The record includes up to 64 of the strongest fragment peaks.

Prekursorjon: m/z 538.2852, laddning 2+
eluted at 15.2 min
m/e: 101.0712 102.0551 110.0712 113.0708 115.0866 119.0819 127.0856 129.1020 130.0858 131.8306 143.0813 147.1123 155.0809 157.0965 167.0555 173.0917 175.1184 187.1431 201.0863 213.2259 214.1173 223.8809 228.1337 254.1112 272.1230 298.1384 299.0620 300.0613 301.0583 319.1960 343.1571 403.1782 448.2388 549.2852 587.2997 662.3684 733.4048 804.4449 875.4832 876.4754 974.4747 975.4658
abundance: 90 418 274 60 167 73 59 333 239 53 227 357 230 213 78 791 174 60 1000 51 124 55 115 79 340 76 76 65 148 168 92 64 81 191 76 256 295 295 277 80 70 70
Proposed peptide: AEAAALTETAK
Estimated probability: 99%
Modified residues: none
Chemical formula: C45H78N12O18
Error: +0.1 ppm
Bonds covered: 8 of 10
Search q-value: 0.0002
From protein: ATP-binding cassette sub-family C member 4 (ABCC4, O15439)
Protein positions: 1279-1289
Organism: Homo sapiens
Precursor neutral mass: 1074.556 Da
Order taken from the database: A1-E2, T9-A10
Fragment annotation:
E immonium	102.0551
internal-AA-CO	115.0866
y1-H2O	129.1020
y1-NH3	130.0858
internal-AA	143.0813
y1	147.1123
a2	173.0917
b2	201.0863
internal-AAA	214.1173
b3-H2O	254.1112
b3	272.1230
y3	319.1960
b4	343.1571
internal-TETA	403.1782
y4	448.2388
y5	549.2852
y6	662.3684
y7	733.4048
y8	804.4449
y9	875.4832

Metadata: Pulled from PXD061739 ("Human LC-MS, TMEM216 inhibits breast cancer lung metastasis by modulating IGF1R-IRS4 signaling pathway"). Species of origin: Homo sapiens. Conditions of this sample: strain: 293FT; material: cells; genotype: Flag-TMEM216 expression; treatment: Flag pull-down, bait TMEM216; extract: anti-Flag affinity eluate, SDS-PAGE gel band. Proteolytic enzyme: trypsin. Measured on Q Exactive (HCD).